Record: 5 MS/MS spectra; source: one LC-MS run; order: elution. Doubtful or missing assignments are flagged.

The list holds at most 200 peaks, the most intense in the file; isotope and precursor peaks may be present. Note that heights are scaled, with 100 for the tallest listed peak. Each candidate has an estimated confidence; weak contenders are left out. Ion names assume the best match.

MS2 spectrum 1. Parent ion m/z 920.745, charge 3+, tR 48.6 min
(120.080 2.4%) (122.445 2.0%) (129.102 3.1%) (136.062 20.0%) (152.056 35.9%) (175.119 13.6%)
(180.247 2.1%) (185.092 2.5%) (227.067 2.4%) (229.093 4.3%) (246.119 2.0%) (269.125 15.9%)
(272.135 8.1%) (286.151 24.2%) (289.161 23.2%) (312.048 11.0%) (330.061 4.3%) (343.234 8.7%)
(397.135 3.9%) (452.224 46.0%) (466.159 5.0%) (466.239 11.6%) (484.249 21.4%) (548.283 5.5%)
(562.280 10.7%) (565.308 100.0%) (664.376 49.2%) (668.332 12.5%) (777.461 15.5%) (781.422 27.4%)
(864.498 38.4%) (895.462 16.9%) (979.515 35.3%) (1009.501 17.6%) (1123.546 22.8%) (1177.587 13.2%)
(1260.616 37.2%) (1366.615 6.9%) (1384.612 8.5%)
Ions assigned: y1 (175.119), internal-PS (185.092), internal-NN (229.093), b2-NH3 (269.125), y2-NH3 (272.135), b2 (286.151), y2 (289.161), y3 (452.224), b4-H2O (466.239), b4 (484.249), y4-NH3 (548.283), b10++ (562.280), y4 (565.308), y5 (664.376), b6 (668.332), y6 (777.461), b7 (781.422), y7 (864.498), b8 (895.462), y8 (979.515), b9 (1009.501), b10 (1123.546), y10-H3PO4 (1177.587), b12-H2O (1366.615), b12 (1384.612)
Possible peptides:
  ERPTPSLNNNC[Carbamidomethyl]TTS[Phospho]EDSLVLYNR - 80%
  ERPTPSLNNNC[Carbamidomethyl]TT[Phospho]SEDSLVLYNR - 10%
  ERPTPSLNNNC[Carbamidomethyl]T[Phospho]TSEDSLVLYNR - 5%

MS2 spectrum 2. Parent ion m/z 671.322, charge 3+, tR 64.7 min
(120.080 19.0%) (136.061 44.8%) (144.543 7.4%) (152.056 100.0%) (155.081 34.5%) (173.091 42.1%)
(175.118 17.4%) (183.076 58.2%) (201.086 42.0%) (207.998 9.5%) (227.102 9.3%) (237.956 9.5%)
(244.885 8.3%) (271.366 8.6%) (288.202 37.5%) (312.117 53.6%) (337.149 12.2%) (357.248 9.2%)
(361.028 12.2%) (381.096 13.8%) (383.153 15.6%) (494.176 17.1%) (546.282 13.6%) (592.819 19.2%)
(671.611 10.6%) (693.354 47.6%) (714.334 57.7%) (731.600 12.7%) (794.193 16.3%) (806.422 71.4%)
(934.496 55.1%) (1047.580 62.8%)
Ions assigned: imm. F (120.080), a2 (173.091), y1 (175.118), b2-H2O (183.076), b2 (201.086), y2 (288.202), b3-H2O (312.117), internal-Y[Phospho]H (381.096), b4-H2O (383.153), internal-IY[Phospho]H (494.176), y4 (546.282), y9++ (592.819), y5 (693.354), y10++ (714.334), y7 (934.496), y8 (1047.580)
Possible peptides:
  EAEAAIY[Phospho]HLQLFEELR - 99%
Elemental formula: C88H135N22O30P; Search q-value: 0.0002

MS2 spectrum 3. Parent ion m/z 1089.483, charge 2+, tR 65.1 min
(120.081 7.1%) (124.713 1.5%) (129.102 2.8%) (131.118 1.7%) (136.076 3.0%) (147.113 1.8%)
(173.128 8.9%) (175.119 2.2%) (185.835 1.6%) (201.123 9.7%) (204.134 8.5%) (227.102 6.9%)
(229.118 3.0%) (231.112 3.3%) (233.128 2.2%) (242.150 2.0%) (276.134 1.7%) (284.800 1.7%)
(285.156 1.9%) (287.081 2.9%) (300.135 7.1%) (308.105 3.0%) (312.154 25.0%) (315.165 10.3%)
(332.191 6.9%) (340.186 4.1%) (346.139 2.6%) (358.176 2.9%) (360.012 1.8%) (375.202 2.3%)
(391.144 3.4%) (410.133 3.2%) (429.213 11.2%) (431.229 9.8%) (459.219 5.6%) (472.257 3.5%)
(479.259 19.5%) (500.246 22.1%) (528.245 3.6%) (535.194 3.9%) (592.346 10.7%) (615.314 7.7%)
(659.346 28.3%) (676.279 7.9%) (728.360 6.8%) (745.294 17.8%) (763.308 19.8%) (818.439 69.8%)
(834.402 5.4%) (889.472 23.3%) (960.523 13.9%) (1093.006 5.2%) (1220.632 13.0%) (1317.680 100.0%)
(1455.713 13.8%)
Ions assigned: imm. F (120.081), y1-H2O (129.102), imm. Y (136.076), y1 (147.113), a2 (201.123), y2 (204.134), internal-PE (227.102), b2 (229.118), internal-FQ (276.134), internal-FC[Carbamidomethyl] (308.105), b3-H3PO4 (312.154), y3-NH3 (315.165), y3 (332.191), internal-PEL (340.186), internal-PPY (358.176), b3 (410.133), internal-PPYA (429.213), b4-H3PO4 (459.219), y4 (479.259), internal-PPYAA (500.246), y5 (592.346), internal-PELFQ (615.314), y12++ (659.346), b6-H3PO4 (676.279), b7-H3PO4 (763.308), y7 (818.439), y8 (889.472), y9 (960.523), y11 (1220.632), y12 (1317.680)
Possible peptides:
  LDT[Phospho]FC[Carbamidomethyl]GSPPYAAPELFQGK - 95%
Elemental formula: C96H141N22O32PS; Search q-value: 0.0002

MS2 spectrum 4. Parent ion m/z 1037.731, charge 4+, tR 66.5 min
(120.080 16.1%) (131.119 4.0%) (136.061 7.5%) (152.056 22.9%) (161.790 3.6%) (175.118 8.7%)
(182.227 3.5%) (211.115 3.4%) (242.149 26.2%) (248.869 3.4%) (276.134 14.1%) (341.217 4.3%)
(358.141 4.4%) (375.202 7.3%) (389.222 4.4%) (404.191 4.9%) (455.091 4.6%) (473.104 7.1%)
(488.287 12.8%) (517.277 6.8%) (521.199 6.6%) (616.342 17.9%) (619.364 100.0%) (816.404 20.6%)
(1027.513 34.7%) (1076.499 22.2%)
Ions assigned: imm. F (120.080), y1 (175.118), b2 (242.149), internal-QF (276.134), internal-PME (358.141), internal-FQV (375.202), b3 (389.222), internal-QFQ (404.191), b4 (517.277), b5 (616.342), y5 (619.364), y14++ (816.404), y18-H3PO4++ (1027.513), y18++ (1076.499)
Possible peptides:
  LQFQVPEGLC[Carbamidomethyl]ASS[Phospho]PTLTSPMEYPS[Phospho]PVNSLHTPPLHR - 10%
  LQFQVPEGLC[Carbamidomethyl]ASSPTLTS[Phospho]PMEYPS[Phospho]PVNSLHTPPLHR - 10%
  LQFQVPEGLC[Carbamidomethyl]ASS[Phospho]PTLTSPMEYPSPVNSLHT[Phospho]PPLHR - 5%
  LQFQVPEGLC[Carbamidomethyl]ASSPTLTS[Phospho]PMEYPSPVNSLHT[Phospho]PPLHR - 5%

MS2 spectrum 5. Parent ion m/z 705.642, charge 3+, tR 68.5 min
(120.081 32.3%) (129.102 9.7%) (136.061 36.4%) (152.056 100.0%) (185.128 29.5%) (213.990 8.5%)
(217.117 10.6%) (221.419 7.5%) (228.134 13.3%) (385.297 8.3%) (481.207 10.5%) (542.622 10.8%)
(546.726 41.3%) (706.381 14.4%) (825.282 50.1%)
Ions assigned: imm. F (120.081), y1-H2O (129.102), b2 (185.128), y2-NH3 (217.117), y4 (481.207), y9++ (546.726), y6 (825.282)
Possible peptides:
  LALGSFFDDGPGIY[Phospho]TSC[Carbamidomethyl]SK - 50%

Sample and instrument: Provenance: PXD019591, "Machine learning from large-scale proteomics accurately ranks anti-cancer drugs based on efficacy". Sample: Homo sapiens. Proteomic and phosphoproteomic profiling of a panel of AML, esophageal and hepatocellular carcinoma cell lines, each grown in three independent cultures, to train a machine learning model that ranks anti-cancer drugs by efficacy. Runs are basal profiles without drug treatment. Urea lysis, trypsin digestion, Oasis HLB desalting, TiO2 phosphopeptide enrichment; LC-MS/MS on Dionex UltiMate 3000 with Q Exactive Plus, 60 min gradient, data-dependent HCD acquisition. Experimental condition: material: cancer cell line. Protease: trypsin. Note that the instrument was Q Exactive Plus.